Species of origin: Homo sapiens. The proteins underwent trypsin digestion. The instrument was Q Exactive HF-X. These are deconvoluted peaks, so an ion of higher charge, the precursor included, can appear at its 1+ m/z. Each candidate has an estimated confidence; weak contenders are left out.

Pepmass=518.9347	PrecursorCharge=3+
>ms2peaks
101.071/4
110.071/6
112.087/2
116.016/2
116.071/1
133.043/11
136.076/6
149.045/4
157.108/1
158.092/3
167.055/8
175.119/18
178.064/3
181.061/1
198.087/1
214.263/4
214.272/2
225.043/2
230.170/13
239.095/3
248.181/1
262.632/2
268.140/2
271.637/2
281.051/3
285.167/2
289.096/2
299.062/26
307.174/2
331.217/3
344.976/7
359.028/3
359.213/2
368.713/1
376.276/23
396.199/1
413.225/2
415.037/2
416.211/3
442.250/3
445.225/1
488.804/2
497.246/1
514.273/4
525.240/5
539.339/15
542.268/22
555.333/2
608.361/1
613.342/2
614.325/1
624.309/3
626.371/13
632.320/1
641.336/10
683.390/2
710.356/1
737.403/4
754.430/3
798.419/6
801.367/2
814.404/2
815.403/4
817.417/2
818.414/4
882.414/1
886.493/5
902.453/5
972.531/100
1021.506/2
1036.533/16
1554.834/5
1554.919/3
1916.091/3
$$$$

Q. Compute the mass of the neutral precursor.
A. Computed: 1553.782 Da. Method: (m/z − 1.00728) × 3.

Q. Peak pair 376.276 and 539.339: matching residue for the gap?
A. Difference 163.063, in line with tyrosine (Y) (residue mass 163.063).

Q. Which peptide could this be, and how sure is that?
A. QRQEVC[Carbamidomethyl]QSYK[TMT6plex] - 99%

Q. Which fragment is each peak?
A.
376.276  y1
539.339  y2
626.371  y3
754.430  y4
285.167  b2
413.225  b3
542.268  b4
271.637  b4(2+)
641.336  b5
801.367  b6
608.361  y3-H2O
737.403  y4-NH3
368.713  y4-H2O(2+)
268.140  b2-NH3
396.199  b3-NH3
525.240  b4-NH3
262.632  b4-H2O(2+)
624.309  b5-NH3
101.071  a1
514.273  a4
613.342  a5
112.087  imm. R-NH3
133.043  imm. C(cam)
136.076  imm. Y
230.170  cleaved tag